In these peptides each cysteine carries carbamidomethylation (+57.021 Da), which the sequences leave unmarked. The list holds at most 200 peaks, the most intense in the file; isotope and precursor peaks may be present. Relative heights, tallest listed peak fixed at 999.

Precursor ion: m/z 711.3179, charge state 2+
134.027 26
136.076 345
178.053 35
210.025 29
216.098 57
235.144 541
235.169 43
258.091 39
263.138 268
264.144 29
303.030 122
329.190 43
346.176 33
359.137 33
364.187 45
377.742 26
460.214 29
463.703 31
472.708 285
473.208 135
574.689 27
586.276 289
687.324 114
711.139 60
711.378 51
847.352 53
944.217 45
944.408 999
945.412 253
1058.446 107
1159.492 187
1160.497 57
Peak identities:
ion	m/z
y3	329.190
y5	586.276
y6	687.324
y7	847.352
y8	944.408
y8^2	472.708
y9	1058.446
y10	1159.492
b2	263.138
b3	364.187
y8-H2O^2	463.703
b3-H2O	346.176
b4-H2O	460.214
a2	235.144
internal TN	216.098
internal PC	258.091
internal PCT	359.137
imm(Y)	136.076
b2 M+1	264.144
y8^2 M+1	473.208
y8 M+1	945.412
y10 M+1	1160.497
Putative peptide: YVTNPCTPCGPR, probability 99%
Mods: only the fixed ones; Molecular formula: C59H92N18O19S2; Monoisotopic mass: 1420.6228 Da; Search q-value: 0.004; Precursor neutral mass: 1420.621 Da; Specificity: one end was not made by the enzyme; Residues the ladder does not order: Y1-V2, P8-C9, G10-R12

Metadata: Experimental condition: organism: soil microbial community; material: topsoil (0-10 cm, composite); extract: SDS boiling extraction, in-gel tryptic digest. Protein cleavage by trypsin. MS2 spectra: HCD, acquired on Q Exactive.